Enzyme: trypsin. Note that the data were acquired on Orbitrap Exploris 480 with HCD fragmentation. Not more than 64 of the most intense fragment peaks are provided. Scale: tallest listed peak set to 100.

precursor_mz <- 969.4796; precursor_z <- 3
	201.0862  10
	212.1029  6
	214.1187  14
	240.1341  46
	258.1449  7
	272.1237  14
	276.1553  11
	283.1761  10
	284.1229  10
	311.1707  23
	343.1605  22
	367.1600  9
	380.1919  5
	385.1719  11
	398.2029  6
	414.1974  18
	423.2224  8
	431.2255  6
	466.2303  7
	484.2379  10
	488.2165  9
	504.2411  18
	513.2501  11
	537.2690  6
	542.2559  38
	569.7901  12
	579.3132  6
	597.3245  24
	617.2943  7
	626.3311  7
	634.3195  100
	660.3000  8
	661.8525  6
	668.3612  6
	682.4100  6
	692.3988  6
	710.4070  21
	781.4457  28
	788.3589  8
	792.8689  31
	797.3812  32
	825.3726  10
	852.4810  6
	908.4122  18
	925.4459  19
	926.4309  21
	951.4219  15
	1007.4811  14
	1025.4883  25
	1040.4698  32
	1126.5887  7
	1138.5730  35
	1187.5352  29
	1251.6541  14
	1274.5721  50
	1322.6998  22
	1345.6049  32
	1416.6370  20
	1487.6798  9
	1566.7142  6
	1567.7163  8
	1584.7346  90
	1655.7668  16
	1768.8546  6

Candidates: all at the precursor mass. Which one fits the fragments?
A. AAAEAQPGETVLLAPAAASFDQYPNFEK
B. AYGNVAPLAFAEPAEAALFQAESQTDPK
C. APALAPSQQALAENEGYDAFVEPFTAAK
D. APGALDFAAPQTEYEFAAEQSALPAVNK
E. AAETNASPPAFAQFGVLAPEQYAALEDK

Answer: A, AAAEAQPGETVLLAPAAASFDQYPNFEK.

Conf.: firm, 99%
Peaks accounted for:
m/z 201.0862: internal AE
m/z 212.1029: internal PN
m/z 214.1187: b3
m/z 240.1341: internal APA
m/z 258.1449: y2-H2O
m/z 272.1237: internal AAE
m/z 276.1553: y2
m/z 284.1229: internal PGE
m/z 311.1707: internal APAA
m/z 343.1605: b4
m/z 385.1719: internal PGET
m/z 398.2029: internal PAAAS
m/z 414.1974: b5
m/z 423.2224: y3
m/z 484.2379: internal PGETV
m/z 488.2165: internal PNFE
m/z 537.2690: y4
m/z 542.2559: b6
m/z 597.3245: internal PGETVL
m/z 617.2943: y5-NH3
m/z 634.3195: y5
m/z 792.8689: y14^2
m/z 797.3812: y6
m/z 825.3726: b9
m/z 908.4122: b10-H2O
m/z 925.4459: y7
m/z 1007.4811: b11-H2O
m/z 1025.4883: b11
m/z 1040.4698: y8
m/z 1138.5730: b12
m/z 1187.5352: y9
m/z 1251.6541: b13
m/z 1274.5721: y10
m/z 1322.6998: b14
m/z 1345.6049: y11
m/z 1416.6370: y12
m/z 1487.6798: y13
m/z 1566.7142: y14-H2O
m/z 1567.7163: y14-NH3
m/z 1584.7346: y14
m/z 1655.7668: y15
m/z 1768.8546: y16